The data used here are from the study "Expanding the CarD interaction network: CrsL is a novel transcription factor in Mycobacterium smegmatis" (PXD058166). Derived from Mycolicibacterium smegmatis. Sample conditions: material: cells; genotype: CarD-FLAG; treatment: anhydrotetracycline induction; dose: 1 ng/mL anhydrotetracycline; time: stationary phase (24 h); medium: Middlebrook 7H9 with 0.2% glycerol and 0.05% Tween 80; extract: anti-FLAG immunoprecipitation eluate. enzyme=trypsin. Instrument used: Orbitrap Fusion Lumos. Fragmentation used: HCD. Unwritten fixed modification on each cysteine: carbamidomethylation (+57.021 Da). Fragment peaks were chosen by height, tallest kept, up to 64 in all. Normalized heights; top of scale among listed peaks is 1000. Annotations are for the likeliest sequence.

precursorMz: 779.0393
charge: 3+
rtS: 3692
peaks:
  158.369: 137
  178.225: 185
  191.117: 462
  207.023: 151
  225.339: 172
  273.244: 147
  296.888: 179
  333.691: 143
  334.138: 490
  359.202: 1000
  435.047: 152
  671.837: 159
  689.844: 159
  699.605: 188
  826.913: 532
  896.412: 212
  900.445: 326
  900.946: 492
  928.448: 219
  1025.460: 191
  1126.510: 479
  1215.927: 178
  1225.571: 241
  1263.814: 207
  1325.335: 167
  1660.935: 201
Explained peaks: 359.202 (y3 +PSR) | 896.412 (y8) | 1025.460 (y9 +E) | 1126.510 (y10 +T) | 1225.571 (y11 +V) | 826.913 (y16(2+)) | 900.445 (y17(2+) +F) | 334.138 (b3 +AFD) | 191.117 (a2) | 900.946 (y17(2+)+i)
Leading candidate: AFDAMFGVASIVTEHDVADPSR (good, 90%)
PTMs: none; Formula: C102H155N27O34S; Calculated mass: 2334.0950 Da; Precursor error: +0.4 ppm; Intensity explained: 62%; Bond coverage: 8 of 21; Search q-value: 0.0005; Source protein: VWA containing CoxE-like protein (MSMEG_6240, A0R5M1); Taxon: Mycolicibacterium smegmatis; Measured neutral mass: 2334.096 Da; Residues the ladder does not order: A1-D3, A4-M5, G7-I11, H15-D19, P20-R22